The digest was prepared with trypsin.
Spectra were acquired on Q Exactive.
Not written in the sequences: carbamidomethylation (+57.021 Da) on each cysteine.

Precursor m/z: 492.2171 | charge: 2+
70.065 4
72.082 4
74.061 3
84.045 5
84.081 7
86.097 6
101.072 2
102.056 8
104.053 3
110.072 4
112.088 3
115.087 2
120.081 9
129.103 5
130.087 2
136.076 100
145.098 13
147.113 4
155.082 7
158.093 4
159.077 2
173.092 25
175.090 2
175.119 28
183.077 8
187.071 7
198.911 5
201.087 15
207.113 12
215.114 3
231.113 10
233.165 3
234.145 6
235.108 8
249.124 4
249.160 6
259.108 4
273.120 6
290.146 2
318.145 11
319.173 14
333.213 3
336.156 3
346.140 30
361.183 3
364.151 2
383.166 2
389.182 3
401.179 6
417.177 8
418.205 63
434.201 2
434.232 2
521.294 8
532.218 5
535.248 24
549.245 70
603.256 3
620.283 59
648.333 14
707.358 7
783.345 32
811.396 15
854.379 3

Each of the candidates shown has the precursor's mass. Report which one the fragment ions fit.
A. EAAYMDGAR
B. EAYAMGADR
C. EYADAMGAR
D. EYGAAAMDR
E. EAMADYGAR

The answer is EAYAMGADR, option B.

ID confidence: 0.99
Explained peaks: 84.045 is imm(E-H2O); 102.056 is a1+; 104.053 is imm(M); 112.088 is imm(R-NH3); 136.076 is imm(Y); 158.093 is y1-NH3+; 159.077 is int AD-CO; 173.092 is a2+; 175.119 is y1+; 183.077 is b2-H2O+; 187.071 is int AD; 201.087 is b2+; 207.113 is int AY-CO; 235.108 is int AY; 273.120 is y2-NH3+; 290.146 is y2+; 336.156 is a3+; 346.140 is b3-H2O+; 361.183 is y3+; 364.151 is b3+; 401.179 is y4-NH3+; 417.177 is b4-H2O+; 418.205 is y4+; 532.218 is y5-NH3+; 549.245 is y5+; 603.256 is y6-NH3+; 620.283 is y6+; 783.345 is y7+; 854.379 is y8+
Probably mixed in: TAYITDSGR [z=2] - 319.173 is y3+; 434.201 is y4+; 535.248 is y5+; 648.333 is y6+; 811.396 is y7+